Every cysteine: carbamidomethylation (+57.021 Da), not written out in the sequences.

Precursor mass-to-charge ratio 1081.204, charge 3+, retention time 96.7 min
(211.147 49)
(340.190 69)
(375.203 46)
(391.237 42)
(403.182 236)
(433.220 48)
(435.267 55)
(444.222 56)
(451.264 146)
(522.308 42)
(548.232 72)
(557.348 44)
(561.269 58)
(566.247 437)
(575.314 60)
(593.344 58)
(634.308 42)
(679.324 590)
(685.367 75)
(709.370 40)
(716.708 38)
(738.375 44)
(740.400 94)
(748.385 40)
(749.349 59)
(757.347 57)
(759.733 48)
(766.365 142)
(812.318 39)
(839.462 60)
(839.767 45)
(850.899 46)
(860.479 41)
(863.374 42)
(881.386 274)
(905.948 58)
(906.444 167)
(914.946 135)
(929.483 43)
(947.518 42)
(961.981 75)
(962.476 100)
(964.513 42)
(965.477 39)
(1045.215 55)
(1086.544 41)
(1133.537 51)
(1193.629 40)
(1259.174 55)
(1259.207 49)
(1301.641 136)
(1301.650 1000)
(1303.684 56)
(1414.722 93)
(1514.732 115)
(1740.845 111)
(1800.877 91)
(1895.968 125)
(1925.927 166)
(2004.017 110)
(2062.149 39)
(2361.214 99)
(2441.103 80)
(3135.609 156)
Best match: SSDLYLSDPFLQFLNSLPLEYNYALYR
Conf.: secure
Elemental formula: C153H221N33O45 | Calculated mass: 3240.6019 Da | Share of listed intensity explained: 55% | Neutral mass: 3240.590 Da | Order taken from the database: S1-L4, P9-L11, Q12-N15, P18-E20, Y21-N22, L25-R27
Interpreted peaks: 375.203 (internal-FLN); 403.182 (b4); 451.264 (y3); 522.308 (y4); 548.232 (b5-H2O); 566.247 (b5); 679.324 (b6); 685.367 (y5); 766.365 (b7); 863.374 (b8-H2O); 881.386 (b8); 929.483 (y15-H2O^2); 962.476 (y7); 1301.650 (y10); 1414.722 (y11); 1740.845 (b15); 2004.017 (y16); 2361.214 (y19)

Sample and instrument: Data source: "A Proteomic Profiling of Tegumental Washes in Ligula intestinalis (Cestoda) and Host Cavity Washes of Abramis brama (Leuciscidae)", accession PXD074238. Sample conditions: extract: PBS wash with protease inhibitors. Proteins were subjected to digestion with trypsin. Data acquired on timsTOF Pro.